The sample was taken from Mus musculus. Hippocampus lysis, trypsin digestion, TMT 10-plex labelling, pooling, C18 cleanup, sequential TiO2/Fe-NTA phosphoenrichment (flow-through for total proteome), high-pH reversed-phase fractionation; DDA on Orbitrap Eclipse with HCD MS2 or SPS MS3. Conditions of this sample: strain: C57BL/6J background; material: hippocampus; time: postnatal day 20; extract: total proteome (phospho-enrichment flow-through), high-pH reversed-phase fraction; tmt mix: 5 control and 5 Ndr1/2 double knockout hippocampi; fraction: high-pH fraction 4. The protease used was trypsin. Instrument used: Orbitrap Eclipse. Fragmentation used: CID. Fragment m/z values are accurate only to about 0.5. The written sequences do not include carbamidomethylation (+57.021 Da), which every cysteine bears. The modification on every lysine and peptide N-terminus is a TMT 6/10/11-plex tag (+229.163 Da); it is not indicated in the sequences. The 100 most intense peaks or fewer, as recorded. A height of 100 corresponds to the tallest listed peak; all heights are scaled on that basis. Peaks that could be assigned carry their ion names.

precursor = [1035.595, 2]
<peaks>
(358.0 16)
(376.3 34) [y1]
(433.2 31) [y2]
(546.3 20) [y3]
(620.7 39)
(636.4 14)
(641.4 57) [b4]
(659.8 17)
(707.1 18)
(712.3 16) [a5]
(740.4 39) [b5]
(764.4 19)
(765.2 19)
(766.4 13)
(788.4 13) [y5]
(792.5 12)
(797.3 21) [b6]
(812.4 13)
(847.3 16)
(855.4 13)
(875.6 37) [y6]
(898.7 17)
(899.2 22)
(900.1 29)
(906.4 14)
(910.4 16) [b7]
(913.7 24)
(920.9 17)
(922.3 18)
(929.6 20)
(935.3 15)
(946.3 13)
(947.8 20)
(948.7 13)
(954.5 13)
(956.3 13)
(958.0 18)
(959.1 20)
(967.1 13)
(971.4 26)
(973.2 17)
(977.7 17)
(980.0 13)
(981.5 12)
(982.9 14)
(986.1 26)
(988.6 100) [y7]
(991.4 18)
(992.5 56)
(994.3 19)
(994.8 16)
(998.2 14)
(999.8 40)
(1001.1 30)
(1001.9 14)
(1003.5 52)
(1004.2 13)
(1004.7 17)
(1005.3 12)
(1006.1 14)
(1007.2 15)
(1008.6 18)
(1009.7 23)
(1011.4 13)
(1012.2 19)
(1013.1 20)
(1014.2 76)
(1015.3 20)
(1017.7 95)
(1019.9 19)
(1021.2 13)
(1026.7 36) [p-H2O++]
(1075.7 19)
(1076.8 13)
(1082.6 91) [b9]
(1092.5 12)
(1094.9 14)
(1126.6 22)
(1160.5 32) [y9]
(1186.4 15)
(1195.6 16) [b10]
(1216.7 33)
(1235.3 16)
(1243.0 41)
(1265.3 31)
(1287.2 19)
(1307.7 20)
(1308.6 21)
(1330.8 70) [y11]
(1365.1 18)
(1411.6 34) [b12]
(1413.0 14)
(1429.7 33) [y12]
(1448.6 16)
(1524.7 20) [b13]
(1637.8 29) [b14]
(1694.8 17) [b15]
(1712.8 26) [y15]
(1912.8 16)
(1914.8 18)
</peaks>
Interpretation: QGPEVGLGDLSEIIGK (almost certain, 99%)
Bond coverage: 12 of 15
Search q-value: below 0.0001
Species: Mus musculus
Neutral mass: 2069.175 Da
Residues the ladder does not order: G2-E4, G8-D9